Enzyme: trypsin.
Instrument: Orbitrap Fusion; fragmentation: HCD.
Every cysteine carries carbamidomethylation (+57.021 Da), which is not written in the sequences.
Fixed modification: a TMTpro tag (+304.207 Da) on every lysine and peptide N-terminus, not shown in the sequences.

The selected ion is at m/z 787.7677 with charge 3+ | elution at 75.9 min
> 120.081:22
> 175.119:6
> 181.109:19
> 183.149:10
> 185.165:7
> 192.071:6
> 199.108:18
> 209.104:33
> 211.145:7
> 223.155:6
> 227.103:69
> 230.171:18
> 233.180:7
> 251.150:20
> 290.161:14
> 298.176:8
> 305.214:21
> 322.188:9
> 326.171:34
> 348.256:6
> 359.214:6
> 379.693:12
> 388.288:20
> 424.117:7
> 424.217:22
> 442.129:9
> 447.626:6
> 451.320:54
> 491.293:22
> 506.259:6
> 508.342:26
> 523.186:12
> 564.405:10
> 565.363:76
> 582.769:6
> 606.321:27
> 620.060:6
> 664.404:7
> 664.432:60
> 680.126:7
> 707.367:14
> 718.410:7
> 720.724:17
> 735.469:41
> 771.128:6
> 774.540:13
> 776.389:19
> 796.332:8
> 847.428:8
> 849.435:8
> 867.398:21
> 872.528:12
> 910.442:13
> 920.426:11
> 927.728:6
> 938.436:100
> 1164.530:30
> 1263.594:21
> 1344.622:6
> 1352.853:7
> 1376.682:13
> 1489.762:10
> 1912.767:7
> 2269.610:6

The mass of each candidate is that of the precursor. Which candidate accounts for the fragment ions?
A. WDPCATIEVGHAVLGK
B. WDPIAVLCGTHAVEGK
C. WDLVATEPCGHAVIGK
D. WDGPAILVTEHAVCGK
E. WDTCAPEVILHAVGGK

E, sequence WDTCAPEVILHAVGGK.

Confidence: 0.99
Fragment annotation:
181.109,int(HA-CO)
199.108,int(PE-CO)
209.104,int(HA)
223.155,int(LH-CO)
227.103,int(PE)
251.150,int(LH)
305.214,tag ion
322.188,int(LHA)
326.171,int(PEV)
451.320,y1
491.293,b1
508.342,y2
565.363,y3
606.321,b2
664.432,y4
707.367,b3
735.469,y5
849.435,b12 2+
867.398,b4
872.528,y6
910.442,a5
920.426,b5-H2O
938.436,b5
1164.530,b7
1263.594,b8
1376.682,b9
1489.762,b10